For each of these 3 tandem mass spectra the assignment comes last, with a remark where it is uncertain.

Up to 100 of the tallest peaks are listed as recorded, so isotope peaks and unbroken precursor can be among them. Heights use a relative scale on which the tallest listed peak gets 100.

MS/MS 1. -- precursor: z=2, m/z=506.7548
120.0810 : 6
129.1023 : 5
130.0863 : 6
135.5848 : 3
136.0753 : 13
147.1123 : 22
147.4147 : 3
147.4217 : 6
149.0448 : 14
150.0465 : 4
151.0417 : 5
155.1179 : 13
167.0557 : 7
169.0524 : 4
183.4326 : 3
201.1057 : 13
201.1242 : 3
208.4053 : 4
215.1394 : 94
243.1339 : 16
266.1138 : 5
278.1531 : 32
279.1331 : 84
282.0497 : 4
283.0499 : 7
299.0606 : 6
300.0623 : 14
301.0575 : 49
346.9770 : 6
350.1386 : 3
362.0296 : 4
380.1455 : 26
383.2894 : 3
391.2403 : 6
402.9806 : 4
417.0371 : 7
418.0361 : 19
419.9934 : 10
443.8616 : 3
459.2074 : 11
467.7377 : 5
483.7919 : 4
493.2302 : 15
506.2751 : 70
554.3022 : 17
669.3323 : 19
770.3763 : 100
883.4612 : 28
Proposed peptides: no peptide assigned

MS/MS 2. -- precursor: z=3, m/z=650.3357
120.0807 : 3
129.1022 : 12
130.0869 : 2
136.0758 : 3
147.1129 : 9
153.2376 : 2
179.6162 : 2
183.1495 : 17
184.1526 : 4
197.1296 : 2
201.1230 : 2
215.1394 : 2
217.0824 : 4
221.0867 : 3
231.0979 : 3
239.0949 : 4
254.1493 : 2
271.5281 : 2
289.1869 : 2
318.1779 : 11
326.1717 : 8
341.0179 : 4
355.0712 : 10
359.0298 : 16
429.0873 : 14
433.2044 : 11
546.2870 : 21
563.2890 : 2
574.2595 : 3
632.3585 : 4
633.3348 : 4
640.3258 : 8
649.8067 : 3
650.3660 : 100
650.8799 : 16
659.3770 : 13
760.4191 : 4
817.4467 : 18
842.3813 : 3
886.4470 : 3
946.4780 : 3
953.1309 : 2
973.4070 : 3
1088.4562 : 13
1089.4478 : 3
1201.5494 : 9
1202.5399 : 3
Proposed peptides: unknown

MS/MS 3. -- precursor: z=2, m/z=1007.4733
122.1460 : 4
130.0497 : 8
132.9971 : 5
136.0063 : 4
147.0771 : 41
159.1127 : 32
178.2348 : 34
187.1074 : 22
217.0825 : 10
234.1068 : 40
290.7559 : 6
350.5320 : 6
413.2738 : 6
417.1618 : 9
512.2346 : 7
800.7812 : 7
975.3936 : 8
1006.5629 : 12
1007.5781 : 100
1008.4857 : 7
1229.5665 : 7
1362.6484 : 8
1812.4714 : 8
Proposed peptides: no confident match

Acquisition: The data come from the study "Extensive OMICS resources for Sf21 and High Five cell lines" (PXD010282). Species listed for the study: Spodoptera frugiperda and Trichoplusia ni. Peptides were produced with trypsin as the protease. Multiply charged fragments may be listed at their singly charged m/z, since the data were charge-deconvoluted.